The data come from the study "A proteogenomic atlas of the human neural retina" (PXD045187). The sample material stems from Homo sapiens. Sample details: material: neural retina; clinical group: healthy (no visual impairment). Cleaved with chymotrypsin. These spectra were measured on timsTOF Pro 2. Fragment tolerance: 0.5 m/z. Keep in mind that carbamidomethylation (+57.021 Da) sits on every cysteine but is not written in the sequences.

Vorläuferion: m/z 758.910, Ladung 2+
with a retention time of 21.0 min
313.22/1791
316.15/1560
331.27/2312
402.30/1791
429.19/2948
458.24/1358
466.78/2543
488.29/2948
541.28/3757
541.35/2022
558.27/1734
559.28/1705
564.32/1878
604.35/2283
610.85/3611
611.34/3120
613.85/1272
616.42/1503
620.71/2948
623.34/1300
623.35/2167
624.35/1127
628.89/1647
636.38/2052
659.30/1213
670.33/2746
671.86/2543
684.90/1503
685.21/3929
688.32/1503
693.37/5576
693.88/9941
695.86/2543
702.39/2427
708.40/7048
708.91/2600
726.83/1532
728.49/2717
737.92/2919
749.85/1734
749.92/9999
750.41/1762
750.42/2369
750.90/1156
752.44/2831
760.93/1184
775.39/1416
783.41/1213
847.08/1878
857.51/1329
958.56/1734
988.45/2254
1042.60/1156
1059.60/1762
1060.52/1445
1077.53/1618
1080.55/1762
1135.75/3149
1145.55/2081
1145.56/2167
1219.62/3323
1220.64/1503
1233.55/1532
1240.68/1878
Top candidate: TPVCTTELGRAAKL (99%)
PTMs: only the fixed ones
Molecular formula: C64H113N19O21S
Monoisotopic mass: 1515.8079 Da
Explained intensity: 33%
Bonds covered: 10 of 13
Protein match: Peroxiredoxin-6 (PRDX6, P30041)
Taxon: Homo sapiens
Order taken from the database: P2-V3, L8-G9, A12-K13
Peaks accounted for:
331.27  y3+
402.30  y4+
558.27  y5+
728.49  y7+
857.51  y8+
958.56  y9+
1059.60  y10+
1219.62  y11+
708.40  y13++
458.24  b4+
693.37  b13++
313.22  y3-H2O+
1042.60  y10-NH3+
541.28  b5-H2O+
1240.68  b12-NH3+
749.92  precursor-H2O++
1060.52  y10+ iso1
1220.64  y11+ iso1